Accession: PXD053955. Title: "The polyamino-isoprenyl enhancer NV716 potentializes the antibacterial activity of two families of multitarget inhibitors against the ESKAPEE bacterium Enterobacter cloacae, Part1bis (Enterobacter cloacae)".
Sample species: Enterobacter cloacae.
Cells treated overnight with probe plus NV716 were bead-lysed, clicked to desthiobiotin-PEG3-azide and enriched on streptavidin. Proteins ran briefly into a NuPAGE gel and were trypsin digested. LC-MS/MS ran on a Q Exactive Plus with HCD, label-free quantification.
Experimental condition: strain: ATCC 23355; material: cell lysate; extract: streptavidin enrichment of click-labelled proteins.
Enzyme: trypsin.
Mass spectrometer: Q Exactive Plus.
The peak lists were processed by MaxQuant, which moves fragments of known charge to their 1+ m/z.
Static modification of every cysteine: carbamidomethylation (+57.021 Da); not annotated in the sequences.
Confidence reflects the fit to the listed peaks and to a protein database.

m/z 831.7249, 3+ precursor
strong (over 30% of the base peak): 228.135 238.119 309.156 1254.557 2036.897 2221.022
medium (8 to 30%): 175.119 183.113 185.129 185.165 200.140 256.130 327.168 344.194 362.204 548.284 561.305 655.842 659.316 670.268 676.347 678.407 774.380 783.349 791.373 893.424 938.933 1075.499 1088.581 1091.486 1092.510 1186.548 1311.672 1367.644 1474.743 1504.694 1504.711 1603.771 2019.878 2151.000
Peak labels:
185.129 internal AI
256.130 b2-NH3
309.156 b5^2
327.168 b3-NH3
344.194 b3
362.204 y3
548.284 y4
659.316 y5-NH3
676.347 y5
791.373 y6
938.933 y15^2
1075.499 y17^2
1091.486 y8
1254.557 y9
1367.644 y10
1504.694 y11
1603.771 y12
2019.878 y16-NH3
2036.897 y16
2221.022 y18
Plausible peptides:
1. K(+43.01)TAICGTDVHIYNWDQWSQK (very likely)
Calculated monoisotopic mass: 2492.1543 Da | Backbone bonds with an ion: 13 of 19 | Taxon: Enterobacter cloacae | Neutral mass: 2492.153 Da | Stretches of unproven order: K1-T2, G6-D8, N13-W14, S18-K20